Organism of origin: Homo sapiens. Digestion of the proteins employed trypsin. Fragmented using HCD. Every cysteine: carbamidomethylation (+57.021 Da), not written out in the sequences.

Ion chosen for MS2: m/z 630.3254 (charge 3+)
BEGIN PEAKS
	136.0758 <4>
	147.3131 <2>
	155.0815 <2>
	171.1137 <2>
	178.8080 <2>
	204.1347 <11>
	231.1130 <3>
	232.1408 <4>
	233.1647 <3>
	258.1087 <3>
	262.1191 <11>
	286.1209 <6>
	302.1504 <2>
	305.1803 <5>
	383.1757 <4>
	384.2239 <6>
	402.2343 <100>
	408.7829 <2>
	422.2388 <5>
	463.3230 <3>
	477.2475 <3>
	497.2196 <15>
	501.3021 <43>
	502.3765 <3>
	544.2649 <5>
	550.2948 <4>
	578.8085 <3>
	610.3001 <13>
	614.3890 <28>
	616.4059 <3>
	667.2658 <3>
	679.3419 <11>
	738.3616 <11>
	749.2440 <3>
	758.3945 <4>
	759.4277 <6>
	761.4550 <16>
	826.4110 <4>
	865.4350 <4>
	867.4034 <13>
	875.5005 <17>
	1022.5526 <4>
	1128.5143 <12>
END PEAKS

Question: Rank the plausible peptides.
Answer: {"MGPPGGLQEFNFIVPTGK": "99%"}

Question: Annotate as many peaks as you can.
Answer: 402.2343 = y4; 501.3021 = y5; 614.3890 = y6; 875.5005 = y8; 761.4550 = y7; 497.2196 = b6; 867.4034 = b9; 610.3001 = b7; 1128.5143 = b11; 204.1347 = y2; 738.3616 = b8; 262.1191 = internal-FN; 286.1209 = b3; 384.2239 = y4-H2O; 305.1803 = y3; 422.2388 = internal-PPGGL; 550.2948 = internal-PPGGLQ; 1022.5526 = y9; 383.1757 = b4; 258.1087 = internal-QE; 171.1137 = internal-GL; 155.0815 = internal-GP

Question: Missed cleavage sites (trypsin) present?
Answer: None.

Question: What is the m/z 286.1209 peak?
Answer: Peak m/z 286.1209 -> b3: the first 3 residues (MGP), charge 1+.

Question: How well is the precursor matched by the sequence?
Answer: Compared with the calculated m/z (630.3257), the error amounts to -0.5 ppm.

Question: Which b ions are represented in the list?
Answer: b3, b4, b6, b7, b8, b9 and b11.